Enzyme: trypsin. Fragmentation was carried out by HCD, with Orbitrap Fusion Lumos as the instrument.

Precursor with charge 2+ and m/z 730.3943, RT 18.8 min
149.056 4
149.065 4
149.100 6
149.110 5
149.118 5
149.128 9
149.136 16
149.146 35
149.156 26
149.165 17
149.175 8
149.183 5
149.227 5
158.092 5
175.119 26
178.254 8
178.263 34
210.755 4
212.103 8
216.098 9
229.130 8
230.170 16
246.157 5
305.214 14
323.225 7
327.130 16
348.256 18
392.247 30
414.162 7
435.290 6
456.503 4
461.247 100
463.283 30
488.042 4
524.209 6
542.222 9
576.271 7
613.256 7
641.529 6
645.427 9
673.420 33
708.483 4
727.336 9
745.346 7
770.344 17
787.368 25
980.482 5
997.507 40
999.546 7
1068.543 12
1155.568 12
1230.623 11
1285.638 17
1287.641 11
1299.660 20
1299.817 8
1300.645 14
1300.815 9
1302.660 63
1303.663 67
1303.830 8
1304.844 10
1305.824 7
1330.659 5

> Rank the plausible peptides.
(tmtpro)-SAPLPNDSQAR
Confidence: high, 99%

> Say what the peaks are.
175.119 [y1]; 246.157 [y2]; 461.247 [y4]; 576.271 [y5]; 787.368 [y7]; 997.507 [y9]; 1068.543 [y10]; 392.247 [b1]; 463.283 [b2]; 673.420 [b4]; 999.546 [b7]; 158.092 [y1-NH3]; 229.130 [y2-NH3]; 770.344 [y7-NH3]; 980.482 [y9-NH3]; 435.290 [a2]; 645.427 [a4]; 327.130 [internal PND]; 414.162 [internal PNDS]; 542.222 [internal PNDSQ]; 613.256 [internal PNDSQA]; 305.214 [tag ion]

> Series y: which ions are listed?
y1, y2, y4, y5, y7, y9 and y10.

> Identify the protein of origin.
Phosphatidylinositol 5-phosphate 4-kinase type-2 alpha (Pip4k2a, O70172), residues 119 to 129.

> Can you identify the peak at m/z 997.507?
m/z 997.507: y9, the last 9 residues (PLPNDSQAR), charge 1+.

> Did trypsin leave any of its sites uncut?
It has none.